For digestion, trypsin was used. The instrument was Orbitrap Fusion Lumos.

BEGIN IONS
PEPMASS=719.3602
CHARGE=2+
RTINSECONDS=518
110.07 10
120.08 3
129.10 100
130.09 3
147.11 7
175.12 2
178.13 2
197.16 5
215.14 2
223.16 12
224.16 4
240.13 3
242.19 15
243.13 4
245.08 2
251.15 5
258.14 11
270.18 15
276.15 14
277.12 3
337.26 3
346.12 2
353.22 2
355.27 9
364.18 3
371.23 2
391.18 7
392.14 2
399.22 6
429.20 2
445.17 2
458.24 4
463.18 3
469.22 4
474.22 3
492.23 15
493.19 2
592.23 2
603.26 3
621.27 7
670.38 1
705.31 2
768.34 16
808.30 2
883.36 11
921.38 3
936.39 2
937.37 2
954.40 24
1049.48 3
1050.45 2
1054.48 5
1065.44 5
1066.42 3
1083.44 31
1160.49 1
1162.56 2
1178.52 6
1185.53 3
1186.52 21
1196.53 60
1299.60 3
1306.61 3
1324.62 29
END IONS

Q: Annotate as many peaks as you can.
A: 147.11 = y1 +K | 276.15 = y2 +E | 391.18 = y3 +D | 492.23 = y4 +T | 621.27 = y5 +E | 768.34 = y6 +F | 883.36 = y7 +D | 954.40 = y8 +A | 1083.44 = y9 +E | 1196.53 = y10 +L | 1324.62 = y11 +K | 242.19 = b2 +IK | 355.27 = b3 +L | 670.38 = b6 +EAD | 1162.56 = b10 | 129.10 = y1-H2O | 130.09 = y1-NH3 | 258.14 = y2-H2O | 474.22 = y4-H2O | 603.26 = y5-H2O | 936.39 = y8-H2O | 1065.44 = y9-H2O | 1066.42 = y9-NH3 | 1178.52 = y10-H2O | 1306.61 = y11-H2O | 337.26 = b3-H2O | 215.14 = internal LE-CO | 243.13 = internal LE | 245.08 = internal DE | 277.12 = internal FE | 346.12 = internal ETD | 353.22 = internal KLE-H2O | 371.23 = internal KLE | 392.14 = internal DFE | 429.20 = internal LEAD | 463.18 = internal EADF | 493.19 = internal DFET | 120.08 = Imm-F

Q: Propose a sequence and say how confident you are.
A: IKLEADFETDEK
Match probability: 99%

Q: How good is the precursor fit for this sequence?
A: From the calculated m/z, 719.3590, an error of +1.6 ppm follows.